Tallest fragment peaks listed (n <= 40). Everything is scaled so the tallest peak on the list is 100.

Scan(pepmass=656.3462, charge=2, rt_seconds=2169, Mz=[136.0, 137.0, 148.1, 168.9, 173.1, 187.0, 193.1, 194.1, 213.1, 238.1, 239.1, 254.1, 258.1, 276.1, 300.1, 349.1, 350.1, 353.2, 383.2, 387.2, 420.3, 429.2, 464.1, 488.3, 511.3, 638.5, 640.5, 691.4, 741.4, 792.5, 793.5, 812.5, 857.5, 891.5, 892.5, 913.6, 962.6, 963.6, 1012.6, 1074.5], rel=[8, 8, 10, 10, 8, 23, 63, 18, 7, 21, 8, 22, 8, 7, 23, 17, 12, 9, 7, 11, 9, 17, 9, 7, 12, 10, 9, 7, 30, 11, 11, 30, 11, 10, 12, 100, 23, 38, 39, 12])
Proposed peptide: EGIVTATEQEVK[Label:13C(6)15N(2)]
Confidence: 0.99
Other contenders: -
Chemical formula: C49[13C]6H94N12[15N]2O22; Theoretical neutral mass: 1310.6809 Da; Error: -2.3 ppm; Bonds covered: 9 of 11; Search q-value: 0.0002; Protein match: Heat shock protein 75 kDa, mitochondrial (TRAP1, Q12931); Species: Homo sapiens; Measured neutral mass: 1310.678 Da; Order taken from the database: E1-G2, V11-K12
What each peak is:
168.9: b2-H2O
187.0: b2
254.1: y2
300.1: b3
383.2: y3
511.3: y4
640.5: y5
741.4: y6
812.5: y7
913.6: y8
1012.6: y9

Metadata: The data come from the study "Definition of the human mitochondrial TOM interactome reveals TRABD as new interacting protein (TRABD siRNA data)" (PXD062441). Organism of origin: Homo sapiens. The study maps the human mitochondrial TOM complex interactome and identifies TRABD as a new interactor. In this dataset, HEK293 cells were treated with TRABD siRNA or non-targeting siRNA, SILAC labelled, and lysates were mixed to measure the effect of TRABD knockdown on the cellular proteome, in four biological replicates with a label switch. The sample was digested using trypsin. MS instrument: Orbitrap Ascend | fragmentation: HCD. Low-resolution MS/MS; allow 0.5 m/z on fragment masses.